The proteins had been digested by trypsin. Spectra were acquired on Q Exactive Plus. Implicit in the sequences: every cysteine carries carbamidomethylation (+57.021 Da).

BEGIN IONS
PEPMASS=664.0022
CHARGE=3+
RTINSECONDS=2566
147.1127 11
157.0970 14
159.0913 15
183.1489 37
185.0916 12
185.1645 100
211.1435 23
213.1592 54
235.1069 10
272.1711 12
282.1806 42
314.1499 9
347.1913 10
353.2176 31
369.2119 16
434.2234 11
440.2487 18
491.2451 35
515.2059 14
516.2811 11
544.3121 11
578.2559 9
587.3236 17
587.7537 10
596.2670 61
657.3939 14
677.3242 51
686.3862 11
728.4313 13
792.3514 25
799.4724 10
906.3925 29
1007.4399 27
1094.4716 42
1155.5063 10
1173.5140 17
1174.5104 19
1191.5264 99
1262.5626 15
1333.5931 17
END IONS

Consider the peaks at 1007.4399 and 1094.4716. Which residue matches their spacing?
Difference 87.0317, in line with serine (S) (residue mass 87.0320).

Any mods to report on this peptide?
None.

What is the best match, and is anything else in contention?
VIFSPIAAPSTNDWGSAEK
Reliability: 99%
Runners-up: nothing close

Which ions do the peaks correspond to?
a2 (185.1645), y11 (1191.5264), y11^2 (596.2670), b2 (213.1592), y6 (677.3242), int(PIA) (282.1806), y10 (1094.4716), int(PI-CO) (183.1489), y5 (491.2451), int(PIAA) (353.2176), y8 (906.3925), y9 (1007.4399), y7 (792.3514), int(PI) (211.1435), y11-H2O 13C (1174.5104), y11-H2O (1173.5140), y13 (1333.5931), int(SPIA) (369.2119), immonium W (159.0913), y12 (1262.5626), b6 (657.3939), int(SP-CO) (157.0970), int(PSTND) (515.2059), b7 (728.4313), int(SP) (185.0916), y4 (434.2234), b5 (544.3121), y1 (147.1127), y11-NH3^2 (587.7537), y3 (347.1913), b8 (799.4724), int(FS) (235.1069)

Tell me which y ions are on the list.
y1, y3, y4, y5, y6, y7, y8, y9, y10, y11, y12 and y13.

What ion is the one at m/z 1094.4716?
mz=1094.4716; ion=y10; description=the last 10 residues (STNDWGSAEK), charge 1+

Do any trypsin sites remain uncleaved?
No.